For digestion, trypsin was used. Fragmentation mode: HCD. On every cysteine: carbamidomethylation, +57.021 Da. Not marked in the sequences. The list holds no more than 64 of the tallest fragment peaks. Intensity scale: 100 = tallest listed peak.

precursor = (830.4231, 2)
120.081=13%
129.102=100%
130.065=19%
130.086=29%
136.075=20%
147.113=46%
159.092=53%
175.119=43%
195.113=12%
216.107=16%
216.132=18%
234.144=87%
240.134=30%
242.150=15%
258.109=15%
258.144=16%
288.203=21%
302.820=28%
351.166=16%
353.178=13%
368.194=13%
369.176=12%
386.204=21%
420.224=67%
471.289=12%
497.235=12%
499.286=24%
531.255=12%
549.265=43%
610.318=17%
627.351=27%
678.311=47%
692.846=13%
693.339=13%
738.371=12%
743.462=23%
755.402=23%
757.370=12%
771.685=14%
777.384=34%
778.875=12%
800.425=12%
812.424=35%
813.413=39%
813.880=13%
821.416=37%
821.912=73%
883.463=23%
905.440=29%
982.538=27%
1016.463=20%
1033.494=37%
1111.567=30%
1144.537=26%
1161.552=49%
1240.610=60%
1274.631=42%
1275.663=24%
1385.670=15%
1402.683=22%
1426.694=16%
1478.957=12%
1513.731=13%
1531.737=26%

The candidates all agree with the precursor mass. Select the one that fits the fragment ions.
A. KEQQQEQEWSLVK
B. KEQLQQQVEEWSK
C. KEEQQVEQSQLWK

Answer: B
Totals of matched b and y ions: 8 for A, 24 for B and 6 for C.

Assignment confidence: 99%
Peak identities: 147.113: y1 +K, 234.144: y2 +S, 420.224: y3 +W, 549.265: y4 +E, 678.311: y5 +E, 777.384: y6 +V, 905.440: y7 +Q, 1033.494: y8 +Q, 1161.552: y9 +Q, 1274.631: y10 +L, 1402.683: y11 +Q, 1531.737: y12 +E, 258.144: b2 +KE, 386.204: b3 +Q, 499.286: b4 +L, 627.351: b5 +Q, 755.402: b6 +Q, 883.463: b7 +Q, 982.538: b8 +V, 1111.567: b9 +E, 1240.610: b10 +E, 1426.694: b11 +W, 1513.731: b12 +S, 757.370: b12^2, 129.102: y1-H2O, 130.086: y1-NH3, 216.132: y2-H2O, 531.255: y4-H2O, 1016.463: y8-NH3, 1144.537: y9-NH3, 1385.670: y11-NH3, 692.846: y11-H2O^2, 693.339: y11-NH3^2, 240.134: b2-H2O, 368.194: b3-H2O, 369.176: b3-NH3, 610.318: b5-NH3, 738.371: b6-NH3, 471.289: a4, 821.416: prec-H2O^2, 821.912: prec-NH3^2, 242.150: internal-QL, 258.109: internal-EQ, 159.092: Imm-W